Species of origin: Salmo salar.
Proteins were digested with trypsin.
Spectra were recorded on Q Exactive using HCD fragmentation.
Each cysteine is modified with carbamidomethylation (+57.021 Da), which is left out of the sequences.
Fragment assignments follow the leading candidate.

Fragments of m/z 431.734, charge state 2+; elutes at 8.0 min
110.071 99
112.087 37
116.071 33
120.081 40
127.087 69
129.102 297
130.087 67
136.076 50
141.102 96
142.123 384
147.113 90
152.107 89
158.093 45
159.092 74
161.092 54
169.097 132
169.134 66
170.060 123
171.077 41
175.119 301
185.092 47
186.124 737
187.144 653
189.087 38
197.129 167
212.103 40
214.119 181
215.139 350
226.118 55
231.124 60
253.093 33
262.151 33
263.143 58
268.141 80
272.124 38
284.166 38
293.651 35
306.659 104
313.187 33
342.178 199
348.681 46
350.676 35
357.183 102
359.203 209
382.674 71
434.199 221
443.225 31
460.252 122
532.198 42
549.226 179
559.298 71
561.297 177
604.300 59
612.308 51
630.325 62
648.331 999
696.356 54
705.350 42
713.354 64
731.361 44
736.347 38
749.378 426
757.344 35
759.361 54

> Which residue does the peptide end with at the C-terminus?
R = arginine.

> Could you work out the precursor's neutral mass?
Subtract 1.00728 from the m/z and multiply the result by 2: 861.453 Da.

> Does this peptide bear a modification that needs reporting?
No reportable modification.

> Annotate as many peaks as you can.
| m/z | ion |
|---|---|
| 175.12 | y1 |
| 262.15 | y2 |
| 359.20 | y3 |
| 460.25 | y4 |
| 561.30 | y5 |
| 648.33 | y6 |
| 749.38 | y7 |
| 215.14 | b2 |
| 158.09 | y1-NH3 |
| 342.18 | y3-NH3 |
| 443.23 | y4-NH3 |
| 630.33 | y6-H2O |
| 731.36 | y7-H2O |
| 197.13 | b2-H2O |
| 187.14 | a2 |
| 161.09 | TS-CO internal |
| 171.08 | TS-H2O internal |
| 185.09 | PS internal |
| 189.09 | TS internal |
| 112.09 | immonium R-NH3 |

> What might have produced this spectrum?
* ITSTTPSR (very strong, 99%)